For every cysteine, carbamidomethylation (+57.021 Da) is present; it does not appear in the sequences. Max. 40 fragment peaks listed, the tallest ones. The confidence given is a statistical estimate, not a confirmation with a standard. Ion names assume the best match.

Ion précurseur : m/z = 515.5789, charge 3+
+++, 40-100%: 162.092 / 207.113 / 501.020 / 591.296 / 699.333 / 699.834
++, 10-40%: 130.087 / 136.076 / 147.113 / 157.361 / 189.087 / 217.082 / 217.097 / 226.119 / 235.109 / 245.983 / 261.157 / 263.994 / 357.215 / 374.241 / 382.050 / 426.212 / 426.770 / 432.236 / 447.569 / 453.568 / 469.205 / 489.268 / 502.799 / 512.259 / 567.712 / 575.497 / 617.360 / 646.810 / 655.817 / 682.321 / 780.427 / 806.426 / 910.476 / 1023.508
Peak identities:
- y1, 147.113
- y2, 261.157
- y3, 374.241
- y4, 489.268
- y5, 617.360
- y6, 780.427
- y8, 1023.508
- y8^2, 512.259
- y10^2, 591.296
- y11^2, 655.817
- y12^2, 699.333
- b2, 235.109
- y1-NH3, 130.087
- y3-NH3, 357.215
- y11-H2O^2, 646.810
- b2-H2O, 217.097
- a2, 207.113
- internal-SE-CO, 189.087
- internal-SE, 217.082
- imm Y, 136.076
- y12^2 13C, 699.834
Putative IDs:
#1 FSEGTNEYKDLNK 99%
Formula: C67H101N17O25 | Precursor mass error: -0.4 ppm | Explained intensity: 63% | Precursor neutral mass: 1543.715 Da

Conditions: The sample comes from Plasmodium berghei ANKA. The study examines how the cGMP-dependent protein kinase PKG controls calcium signals in malaria parasites through its partner protein ICM1. Phosphoproteomic analysis in Plasmodium berghei gametocytes maps a densely phosphorylated ICM1 region whose phosphorylation depends on PKG activity. Experimental condition: strain: ANKA. The digestion used trypsin. The instrument in this experiment was Orbitrap Fusion Lumos.